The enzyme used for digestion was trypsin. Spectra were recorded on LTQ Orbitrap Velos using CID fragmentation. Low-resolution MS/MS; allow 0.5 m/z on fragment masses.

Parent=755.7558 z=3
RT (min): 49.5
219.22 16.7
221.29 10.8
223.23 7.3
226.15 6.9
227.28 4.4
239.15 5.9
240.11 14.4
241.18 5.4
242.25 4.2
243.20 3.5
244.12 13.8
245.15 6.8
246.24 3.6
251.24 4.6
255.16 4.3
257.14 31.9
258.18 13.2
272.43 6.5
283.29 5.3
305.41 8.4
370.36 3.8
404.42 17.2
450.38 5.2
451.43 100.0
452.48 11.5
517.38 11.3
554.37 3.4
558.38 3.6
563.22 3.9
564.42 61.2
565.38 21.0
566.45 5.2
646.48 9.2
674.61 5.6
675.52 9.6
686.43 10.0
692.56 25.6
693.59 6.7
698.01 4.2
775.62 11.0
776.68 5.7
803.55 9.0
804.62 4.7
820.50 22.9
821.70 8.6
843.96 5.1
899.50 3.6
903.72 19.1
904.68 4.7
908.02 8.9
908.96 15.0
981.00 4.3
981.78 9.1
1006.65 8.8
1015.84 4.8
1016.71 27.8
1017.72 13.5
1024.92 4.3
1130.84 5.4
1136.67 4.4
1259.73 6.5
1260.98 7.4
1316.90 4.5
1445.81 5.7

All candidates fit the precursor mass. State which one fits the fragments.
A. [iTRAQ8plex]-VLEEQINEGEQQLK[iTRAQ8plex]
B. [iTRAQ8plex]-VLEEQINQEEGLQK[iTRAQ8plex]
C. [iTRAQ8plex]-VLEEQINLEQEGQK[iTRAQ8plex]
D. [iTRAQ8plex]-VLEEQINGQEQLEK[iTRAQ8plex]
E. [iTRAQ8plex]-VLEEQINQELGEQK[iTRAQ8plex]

A

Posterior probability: 99%
Identified fragments:
451.43 → y1
564.42 → y2
692.56 → y3
820.50 → y4
1006.65 → y6
404.42 → b1
517.38 → b2
646.48 → b3
775.62 → b4
903.72 → b5
1016.71 → b6
1130.84 → b7
1259.73 → b8
1316.90 → b9
1445.81 → b10
908.02 → b13++
674.61 → y3-H2O
675.52 → y3-NH3
803.55 → y4-NH3
452.48 → y1 iso1
565.38 → y2 iso1
693.59 → y3 iso1
776.68 → b4 iso1
804.62 → y4-NH3 iso1
904.68 → b5 iso1
1017.72 → b6 iso1